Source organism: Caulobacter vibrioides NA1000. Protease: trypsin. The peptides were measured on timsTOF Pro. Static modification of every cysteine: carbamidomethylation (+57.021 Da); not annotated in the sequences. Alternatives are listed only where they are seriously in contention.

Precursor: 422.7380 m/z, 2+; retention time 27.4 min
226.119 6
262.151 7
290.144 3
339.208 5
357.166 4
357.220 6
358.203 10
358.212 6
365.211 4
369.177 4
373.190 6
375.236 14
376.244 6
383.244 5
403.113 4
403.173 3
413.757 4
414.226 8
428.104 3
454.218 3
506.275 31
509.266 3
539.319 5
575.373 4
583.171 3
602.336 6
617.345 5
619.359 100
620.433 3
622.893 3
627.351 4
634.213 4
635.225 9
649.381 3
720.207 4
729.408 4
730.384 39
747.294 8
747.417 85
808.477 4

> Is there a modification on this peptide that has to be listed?
No.

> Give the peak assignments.
226.12 is b2, 262.15 is y2, 357.22 is y3-H2O, 358.21 is y3-NH3, 365.21 is y6-H2O(2+), 373.19 is int(QIM), 375.24 is y3, 414.23 is prec-NH3(2+), 506.28 is y4, 602.34 is y5-NH3, 619.36 is y5, 729.41 is y6-H2O, 730.38 is y6-NH3, 747.42 is y6

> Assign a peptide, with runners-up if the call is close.
PQIMLSR
Assignment confidence: near certain
Runners-up: -

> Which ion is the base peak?
The peak at m/z 619.359 is assigned to y5, which represents the last 5 residues (IMLSR), charge 1+.

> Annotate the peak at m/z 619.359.
Assignment for m/z 619.359: y5, i.e. the last 5 residues (IMLSR), charge 1+.

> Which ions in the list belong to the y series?
y2, y3, y4, y5 and y6.

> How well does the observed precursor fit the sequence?
The theoretical m/z is 422.7391, which gives an error of -2.6 ppm.